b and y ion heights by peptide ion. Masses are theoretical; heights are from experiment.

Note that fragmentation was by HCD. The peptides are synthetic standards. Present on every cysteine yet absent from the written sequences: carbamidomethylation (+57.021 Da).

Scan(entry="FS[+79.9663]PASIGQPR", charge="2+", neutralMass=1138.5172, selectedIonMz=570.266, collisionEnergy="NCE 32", mzs=[175.119, 272.172, 315.074, 400.230, 413.233, 457.252, 483.164, 570.336, 657.368, 728.405, 825.458], intensities=[4, 18, 14, 5, 25, 78, 1, 51, 100, 72, 47], annotation=["y1", "y2", "b2", "y3", "y8^2+", "y4", "b4", "y5", "y6", "y7", "y8"])

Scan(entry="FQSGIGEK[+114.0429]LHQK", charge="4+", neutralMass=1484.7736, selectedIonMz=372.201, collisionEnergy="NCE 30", mzs=[147.113, 206.619, 275.171, 276.134, 299.503, 363.166, 384.230, 412.230, 420.188, 448.751, 477.262, 525.314, 533.804, 562.315, 767.452, 896.495, 953.516], intensities=[30, 2, 38, 81, 21, 13, 33, 65, 32, 79, 100, 44, 12, 8, 21, 7, 11], annotation=["y1", "y3^2+", "y2", "b2", "y6^3+", "b3", "y5^2+", "y3", "b4", "y6^2+", "y7^2+", "y4", "y8^2+", "y9^2+", "y5", "y6", "y7"])

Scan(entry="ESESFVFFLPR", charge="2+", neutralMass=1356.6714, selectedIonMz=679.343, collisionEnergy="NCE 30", mzs=[175.119, 217.082, 272.172, 385.256, 433.157, 532.324, 580.225, 679.393, 778.461, 826.362, 925.529, 1012.561, 1141.604], intensities=[3, 34, 27, 18, 8, 29, 5, 100, 55, 1, 41, 9, 30], annotation=["y1", "b2", "y2", "y3", "b4", "y4", "b5", "y5", "y6", "b7", "y7", "y8", "y9"])

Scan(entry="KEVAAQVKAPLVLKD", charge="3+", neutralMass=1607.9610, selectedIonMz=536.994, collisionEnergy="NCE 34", mzs=[134.045, 258.145, 262.140, 342.718, 357.213, 375.224, 428.250, 442.284, 463.277, 474.292, 499.287, 511.803, 568.345, 587.376, 591.366, 617.880, 626.885, 627.346, 674.422, 676.419, 684.429, 726.414, 740.940, 755.466, 854.509, 883.561, 925.547, 982.630], intensities=[8, 8, 100, 21, 21, 33, 12, 4, 17, 12, 25, 8, 25, 8, 4, 21, 8, 29, 8, 12, 38, 42, 17, 25, 8, 17, 12, 4], annotation=["y1", "b2", "y2", "y6^2+", "b3", "y3", "b4", "y8^2+", "b9^2+", "y4", "b5", "b10^2+", "b11^2+", "y5", "y11^2+", "b12^2+", "y12^2+", "b6", "b13^2+", "y13^2+", "y6", "b7", "y14^2+", "y7", "b8", "y8", "b9", "y9"])

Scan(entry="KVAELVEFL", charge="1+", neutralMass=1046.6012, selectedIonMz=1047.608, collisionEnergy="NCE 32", mzs=[132.102, 279.170, 299.208, 408.213, 428.250, 541.334, 640.403, 769.445, 916.514], intensities=[4, 8, 11, 7, 33, 85, 100, 71, 52], annotation=["y1", "y2", "b3", "y3", "b4", "b5", "b6", "b7", "b8"])

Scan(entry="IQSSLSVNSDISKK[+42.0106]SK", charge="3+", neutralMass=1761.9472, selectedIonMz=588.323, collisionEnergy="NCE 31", mzs=[147.113, 234.145, 242.150, 329.182, 366.734, 404.250, 524.785, 532.345, 574.320, 617.836, 619.377, 674.378, 717.894, 732.461, 761.410, 825.439, 847.488, 934.520, 1048.563, 1147.632, 1234.664, 1347.748], intensities=[3, 6, 31, 2, 2, 11, 17, 3, 11, 35, 14, 16, 19, 9, 100, 17, 10, 19, 34, 8, 17, 2], annotation=["y1", "y2", "b2", "b3", "y6^2+", "y3", "y9^2+", "y4", "y10^2+", "y11^2+", "y5", "y12^2+", "y13^2+", "y6", "y14^2+", "y15^2+", "y7", "y8", "y9", "y10", "y11", "y12"])

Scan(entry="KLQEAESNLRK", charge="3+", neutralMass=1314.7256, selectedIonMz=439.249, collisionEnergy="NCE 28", mzs=[147.113, 208.653, 242.186, 250.147, 265.674, 285.666, 303.214, 309.190, 350.187, 370.245, 373.711, 393.703, 409.230, 416.298, 473.751, 499.287, 530.341, 537.781, 570.325, 585.317, 594.323, 617.373, 699.367, 746.416, 786.399, 817.453, 900.442, 946.495, 1074.554], intensities=[11, 4, 13, 9, 12, 4, 17, 100, 2, 20, 13, 2, 25, 40, 20, 47, 43, 48, 41, 15, 79, 84, 20, 25, 3, 17, 2, 22, 1], annotation=["y1", "y3^2+", "b2", "b4^2+", "y4^2+", "b5^2+", "y2", "y5^2+", "b6^2+", "b3", "y6^2+", "b7^2+", "y7^2+", "y3", "y8^2+", "b4", "y4", "y9^2+", "b5", "b10^2+", "y10^2+", "y5", "b6", "y6", "b7", "y7", "b8", "y8", "y9"])

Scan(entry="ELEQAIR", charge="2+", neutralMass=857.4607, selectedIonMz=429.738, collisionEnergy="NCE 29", mzs=[175.119, 243.134, 244.153, 288.203, 359.240, 365.216, 487.299, 616.341, 729.425], intensities=[50, 14, 2, 32, 76, 2, 77, 100, 6], annotation=["y1", "b2", "y4^2+", "y2", "y3", "y6^2+", "y4", "y5", "y6"])